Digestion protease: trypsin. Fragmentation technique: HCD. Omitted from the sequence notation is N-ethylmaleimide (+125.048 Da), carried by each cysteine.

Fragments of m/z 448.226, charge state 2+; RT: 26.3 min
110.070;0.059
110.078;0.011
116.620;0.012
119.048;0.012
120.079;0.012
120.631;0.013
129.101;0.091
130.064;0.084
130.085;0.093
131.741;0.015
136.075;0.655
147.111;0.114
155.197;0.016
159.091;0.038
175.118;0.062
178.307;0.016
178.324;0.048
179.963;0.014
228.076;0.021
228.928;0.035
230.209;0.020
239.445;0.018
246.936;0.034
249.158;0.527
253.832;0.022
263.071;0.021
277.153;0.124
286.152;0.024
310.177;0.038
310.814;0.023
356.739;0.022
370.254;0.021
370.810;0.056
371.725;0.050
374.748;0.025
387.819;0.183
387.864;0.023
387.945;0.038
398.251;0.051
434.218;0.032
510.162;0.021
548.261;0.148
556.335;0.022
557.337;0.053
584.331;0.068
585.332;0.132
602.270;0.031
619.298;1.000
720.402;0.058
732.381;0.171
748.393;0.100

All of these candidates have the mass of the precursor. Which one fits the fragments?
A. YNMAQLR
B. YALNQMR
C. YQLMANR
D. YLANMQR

D, sequence YLANMQR. Looking at matched b and y ions, we get 2 for A, 4 for B, 2 for C and 6 for D.

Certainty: high
Interpreted peaks: 136.075: imm Y, 175.118: y1, 249.158: a2, 277.153: b2, 286.152: y2-NH3, 434.218: y3, 548.261: y4, 602.270: y5-NH3, 619.298: y5, 732.381: y6